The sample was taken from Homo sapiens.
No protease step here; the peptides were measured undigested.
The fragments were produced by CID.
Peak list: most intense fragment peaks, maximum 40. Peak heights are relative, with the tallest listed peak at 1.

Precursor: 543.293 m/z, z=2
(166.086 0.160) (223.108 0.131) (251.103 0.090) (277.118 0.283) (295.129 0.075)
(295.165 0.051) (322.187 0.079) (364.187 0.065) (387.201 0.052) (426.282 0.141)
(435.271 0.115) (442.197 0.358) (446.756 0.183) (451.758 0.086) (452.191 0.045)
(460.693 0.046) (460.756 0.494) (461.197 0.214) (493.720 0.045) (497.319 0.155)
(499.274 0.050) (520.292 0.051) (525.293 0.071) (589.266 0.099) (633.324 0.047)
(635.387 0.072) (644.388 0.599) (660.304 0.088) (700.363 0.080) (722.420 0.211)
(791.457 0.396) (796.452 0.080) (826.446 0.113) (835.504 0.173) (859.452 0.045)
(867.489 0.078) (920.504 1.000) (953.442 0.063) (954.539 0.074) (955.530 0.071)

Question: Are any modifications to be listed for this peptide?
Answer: The answer is no.

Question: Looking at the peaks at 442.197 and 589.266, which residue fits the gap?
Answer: Subtraction gives 147.069, which matches the residue mass of phenylalanine (F) (147.068).

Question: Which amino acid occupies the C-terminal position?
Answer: That is phenylalanine (F).

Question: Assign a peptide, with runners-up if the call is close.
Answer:
1) GRIVAFFEF (very strong, 99%)

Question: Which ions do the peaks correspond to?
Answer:
y1 166.086
y2-H2O 277.118
y2 295.129
b4 426.282
y3 442.197
b8++ 460.756
b5 497.319
y4 589.266
b6 644.388
y5 660.304
b7 791.457
b8 920.504
Likely also present: SYLSSILRF/2 at m/z 543.30, with b2 251.103, y2 322.187, b3 364.187, y3 435.271, y5 635.387, y6 722.420, y7 835.504